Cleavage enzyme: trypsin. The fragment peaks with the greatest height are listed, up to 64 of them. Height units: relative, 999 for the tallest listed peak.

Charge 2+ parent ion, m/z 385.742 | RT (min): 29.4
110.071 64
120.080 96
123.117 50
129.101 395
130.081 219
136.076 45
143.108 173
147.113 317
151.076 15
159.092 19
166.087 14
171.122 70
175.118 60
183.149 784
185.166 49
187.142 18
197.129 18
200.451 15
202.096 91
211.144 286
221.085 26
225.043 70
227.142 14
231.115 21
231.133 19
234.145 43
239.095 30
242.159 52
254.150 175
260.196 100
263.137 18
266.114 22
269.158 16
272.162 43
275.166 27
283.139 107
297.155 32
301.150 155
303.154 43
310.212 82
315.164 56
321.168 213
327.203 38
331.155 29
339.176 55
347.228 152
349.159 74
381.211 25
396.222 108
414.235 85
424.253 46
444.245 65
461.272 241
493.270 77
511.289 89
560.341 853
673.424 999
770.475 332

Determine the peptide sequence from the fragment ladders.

The neutral mass is 769.469 Da for the 2+ precursor at m/z 385.742.

y series (read from the C-terminus; start 19.018, water plus a proton):
y1 147.113: +128.095 = K
y2 260.196: +113.083 = L/I
y3 347.228: +87.032 = S
y4 461.272: +114.044 = N
y5 560.341: +99.069 = V
y6 673.424: +113.083 = L/I
Subtracting the last y ion from MH+: 97.05 = P

b ions in order from the N-terminus, measured from a proton (1.007):
b2 211.144: +210.137 = a gap that could be L/I + P
b3 310.212: +99.068 = V
b4 424.253: +114.041 = N
b5 511.289: +87.036 = S
Going from the last b ion to the whole peptide (MH+ minus water): 241.18 = a gap that could be K + L/I

Peptide: PLVNSLK | calculated mass: 769.470 Da. The mass differences alone cannot distinguish L from I.

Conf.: almost certain
Fragment assignments: 673.424 y6, 560.341 y5, 183.149 a2, 129.101 y1-18, 770.475 precursor, 147.113 y1, 211.144 b2, 461.272 y4, 301.150 internal-VNS, 347.228 y3, 283.139 internal-VNS-18, 260.196 y2, 511.289 b5, 414.235 internal-LVNS, 310.212 b3, 444.245 y4-17, 315.164 internal-NSL, 424.253 b4, 272.162 y5-17(2+), 327.203 internal-LVN, 297.155 internal-NSL-18